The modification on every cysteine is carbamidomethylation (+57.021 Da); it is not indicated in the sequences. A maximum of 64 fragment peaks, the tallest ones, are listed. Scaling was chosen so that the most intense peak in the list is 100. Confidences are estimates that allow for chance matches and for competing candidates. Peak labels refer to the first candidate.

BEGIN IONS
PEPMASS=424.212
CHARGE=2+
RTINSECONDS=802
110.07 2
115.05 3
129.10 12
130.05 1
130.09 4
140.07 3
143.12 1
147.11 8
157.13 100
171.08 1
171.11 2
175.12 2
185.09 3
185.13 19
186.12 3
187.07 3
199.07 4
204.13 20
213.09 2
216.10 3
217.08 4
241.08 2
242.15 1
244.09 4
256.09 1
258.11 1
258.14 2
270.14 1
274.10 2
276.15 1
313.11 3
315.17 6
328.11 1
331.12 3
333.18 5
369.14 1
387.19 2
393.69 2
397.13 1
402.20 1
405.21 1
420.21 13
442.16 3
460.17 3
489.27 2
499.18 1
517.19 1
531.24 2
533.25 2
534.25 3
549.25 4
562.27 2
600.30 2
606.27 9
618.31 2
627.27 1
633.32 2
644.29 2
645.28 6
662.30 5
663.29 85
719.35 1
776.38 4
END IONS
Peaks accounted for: 147.11: y1, 204.13: y2, 333.18: y3, 420.21: y4, 549.25: y5, 606.27: y6, 663.29: y7, 776.38: y8, 185.13: b2, 242.15: b3, 644.29: b7, 129.10: y1-H2O, 130.09: y1-NH3, 186.12: y2-H2O, 315.17: y3-H2O, 402.20: y4-H2O, 531.24: y5-H2O, 645.28: y7-H2O, 157.13: a2, 115.05: internal-GG, 143.12: internal-LG-CO, 171.11: internal-LG, 187.07: internal-GE, 199.07: internal-ES-H2O, 217.08: internal-ES, 244.09: internal-GGE, 256.09: internal-GES-H2O, 274.10: internal-GES, 331.12: internal-GGES
Candidates, best first: {"ALGGESEGK": "99%"}
Chemical formula: C34H58N10O15
Calculated mass: 846.4083 Da
Bonds covered: 8 of 8
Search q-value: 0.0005
Protein match: Sodium/potassium/calcium exchanger 1 (SLC24A1, Q28139)

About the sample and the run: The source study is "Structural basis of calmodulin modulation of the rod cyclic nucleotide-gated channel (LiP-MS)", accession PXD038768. This sample is of Bos taurus origin. Limited proteolysis coupled to mass spectrometry (LiP-MS) was used to map structural changes in the rod cyclic nucleotide-gated channel when it binds calmodulin, directly in native bovine rod outer segment membranes. Membrane suspensions were incubated with increasing amounts of calmodulin (0-3 ug) and briefly digested with proteinase K (LiP), or mock-treated with water as trypsin-only controls, in quadruplicates. Experimental condition: material: rod outer segment membranes. Protease for the digest: trypsin. MS2 spectra: HCD, acquired on Orbitrap Exploris 480.